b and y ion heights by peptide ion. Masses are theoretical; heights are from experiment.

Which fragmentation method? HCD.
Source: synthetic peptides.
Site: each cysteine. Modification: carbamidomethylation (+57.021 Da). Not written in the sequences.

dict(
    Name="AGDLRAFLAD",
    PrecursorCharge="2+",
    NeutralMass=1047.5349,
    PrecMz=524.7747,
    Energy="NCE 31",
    MZ=[129.066,134.045,205.082,244.093,318.166,366.195,422.737,458.256,513.278,584.315,692.373,731.383,844.468,915.505,920.484,977.505],
    I=[50,460,690,70,50,130,110,20,100,90,60,580,1000,230,50,40],
    label=["b2+","y1+","y2+","b3+","y3+","b7++","b8++","b9++","b5+","b6+","y6+","b7+","b8+","b9+","y8+","y9+"]
)

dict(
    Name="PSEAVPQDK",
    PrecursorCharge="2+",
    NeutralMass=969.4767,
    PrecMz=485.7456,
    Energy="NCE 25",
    MZ=[147.113,185.092,262.140,314.135,385.172,390.198,484.240,487.251,586.320,657.357,709.352,786.399,824.378,873.431],
    I=[80,310,80,150,290,20,390,1000,180,250,30,440,30,620],
    label=["y1+","b2+","y2+","b3+","b4+","y3+","b5+","y4+","y5+","y6+","b7+","y7+","b8+","y8+"]
)

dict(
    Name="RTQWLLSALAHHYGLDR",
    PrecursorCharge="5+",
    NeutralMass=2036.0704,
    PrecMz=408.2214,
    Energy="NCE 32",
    MZ=[175.119,193.611,258.156,286.651,290.146,312.161,343.193,361.189,380.690,384.868,386.215,403.230,413.879,449.220,460.251,484.738,541.281,572.294,576.799,620.315,623.315,676.857,685.378,760.374,897.433,968.470,1081.554],
    I=[410,50,320,80,50,10,70,40,330,20,1000,90,40,560,450,340,360,720,430,880,760,110,100,940,310,200,40],
    label=["y1+","b3++","b2+","b4++","y2+","y5++","b5++","y9+++","y6++","y10+++","b3+","y3+","y11+++","y7++","y4+","y8++","y9++","b4+","y10++","y11++","y5+","y12++","b5+","y6+","y7+","y8+","y9+"]
)

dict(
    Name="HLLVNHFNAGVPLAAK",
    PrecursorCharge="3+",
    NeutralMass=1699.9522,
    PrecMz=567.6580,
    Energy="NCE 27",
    MZ=[147.113,218.150,250.166,251.150,289.187,357.706,364.234,431.240,463.303,488.262,494.285,499.324,523.780,552.291,562.814,577.346,598.392,601.825,619.836,650.352,655.414,669.370,706.893,714.405,725.912,742.412,777.931,782.454,840.494,861.473,987.562,1103.574,1202.643],
    I=[230,230,10,700,150,910,70,420,50,460,40,600,270,350,170,400,20,610,130,80,330,130,190,310,1000,100,30,480,720,20,210,20,160],
    label=["y1+","y2+","y5++","b2+","y3+","b6++","b3+","b7++","b4+","b8++","y10++","y5+","b9++","b10++","y11++","b5+","y6+","b11++","y12++","b12++","y7+","y13++","b13++","b6+","y14++","b14++","b15++","y15++","y9+","b7+","y10+","b10+","b11+"]
)

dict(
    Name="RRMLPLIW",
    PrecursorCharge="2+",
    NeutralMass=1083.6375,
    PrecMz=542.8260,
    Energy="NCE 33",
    MZ=[205.097,279.171,313.210,318.181,327.697,384.239,440.781,444.250,528.318,557.334,641.402,767.471,880.555],
    I=[560,40,20,250,110,890,1000,30,90,110,30,320,160],
    label=["y1+","b4++","b2+","y2+","b5++","b6++","b7++","b3+","y4+","b4+","y5+","b6+","b7+"]
)

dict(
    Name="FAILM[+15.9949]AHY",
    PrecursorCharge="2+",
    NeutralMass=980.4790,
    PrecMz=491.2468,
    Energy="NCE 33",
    MZ=[182.081,219.113,269.110,319.140,325.652,332.197,382.194,390.177,417.713,537.213,650.297,763.381,834.418],
    I=[220,860,50,630,40,90,80,310,10,460,1000,690,350],
    label=["y1+","b2+","y4++","y2+","y5++","b3+","y6++","y3+","y7++","y4+","y5+","y6+","y7+"]
)

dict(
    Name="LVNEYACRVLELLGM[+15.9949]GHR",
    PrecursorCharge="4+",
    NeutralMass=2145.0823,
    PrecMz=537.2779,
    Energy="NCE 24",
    MZ=[213.160,287.132,327.203,343.674,369.199,400.216,456.245,509.934,521.279,553.277,564.289,573.256,607.303,645.317,674.340,678.340,686.340,728.879,764.398,799.424,845.929],
    I=[191,22,22,22,11,11,11,22,22,11,67,112,56,1000,34,146,34,11,34,11,67],
    label=["b2+","y5++","b3+","y6++","y3+","y7++","b4+","y13+++","y9++","b9++","y14+++","y5+","y15+++","y16+++","b11++","y17+++","y6+","y12++","y13++","y7+","y14++"]
)

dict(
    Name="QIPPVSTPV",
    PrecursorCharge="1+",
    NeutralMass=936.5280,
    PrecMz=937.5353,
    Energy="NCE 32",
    MZ=[215.139,242.150,316.187,339.203,436.255,599.340,622.356,696.393,723.404],
    I=[60,40,20,20,20,40,10,1000,50],
    label=["y2+","b2+","y3+","b3+","b4+","y6+","b6+","y7+","b7+"]
)